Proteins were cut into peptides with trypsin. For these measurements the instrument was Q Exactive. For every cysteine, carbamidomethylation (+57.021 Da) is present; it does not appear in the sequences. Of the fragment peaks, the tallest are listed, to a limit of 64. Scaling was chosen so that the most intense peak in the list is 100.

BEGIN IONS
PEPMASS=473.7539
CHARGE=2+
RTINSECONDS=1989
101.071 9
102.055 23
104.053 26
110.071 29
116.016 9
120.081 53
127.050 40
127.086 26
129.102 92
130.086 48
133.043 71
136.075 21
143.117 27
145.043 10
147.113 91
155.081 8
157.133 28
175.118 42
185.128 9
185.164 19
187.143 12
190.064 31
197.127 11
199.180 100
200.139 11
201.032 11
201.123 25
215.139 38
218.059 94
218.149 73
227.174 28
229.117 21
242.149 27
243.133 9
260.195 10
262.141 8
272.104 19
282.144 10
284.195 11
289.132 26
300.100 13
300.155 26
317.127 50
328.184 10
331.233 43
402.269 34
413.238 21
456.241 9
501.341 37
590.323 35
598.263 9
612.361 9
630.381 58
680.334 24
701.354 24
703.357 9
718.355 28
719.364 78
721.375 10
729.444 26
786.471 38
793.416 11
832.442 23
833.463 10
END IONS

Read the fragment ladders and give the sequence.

Charge 2+ and m/z 473.7539 put the neutral mass of the precursor at 945.493 Da.

y series, C-terminal residue first, counted from water plus a proton (19.018):
y1 147.113: +128.095 = K
y2 218.149: +71.036 = A
y3 331.233: +113.084 = L/I
y4 402.269: +71.036 = A
y5 501.341: +99.072 = V
y6 630.381: +129.040 = E
y7 729.444: +99.063 = V
y8 786.471: +57.027 = G
Gap between the last y ion and the whole peptide (MH+): 160.03 = C(+57.02)

Series: b; read from: N-terminus; start: a proton (1.007):
b2 218.059: +217.052 = a gap (could be C(+57.02) + G, in either order)
b3 317.127: +99.068 = V

Record: peptide CGVEVALAK, matched; mass 945.495 Da, calculated. Caveat: nothing in these steps tells L from I.

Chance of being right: 99%
Fragment ions:
| m/z | ion |
|---|---|
| 218.059 | b2 |
| 129.102 | y1-H2O |
| 147.113 | y1 |
| 218.149 | y2 |
| 133.043 | a1 |
| 630.381 | y6 |
| 317.127 | b3 |
| 130.086 | y1-NH3 |
| 331.233 | y3 |
| 786.471 | y8 |
| 501.341 | y5 |
| 402.269 | y4 |
| 190.064 | a2 |
| 157.133 | int. AL-CO |
| 300.155 | int. EVA |
| 289.132 | a3 |
| 729.444 | y7 |
| 201.123 | y2-NH3 |
| 102.055 | imm E |
| 413.238 | int. EVAL |
| 229.117 | int. VE |
| 284.195 | int. VAL |
| 200.139 | y2-H2O |
| 328.184 | int. VEV |
| 282.144 | int. EVA-H2O |
| 185.128 | int. AL |
| 598.263 | b6-H2O |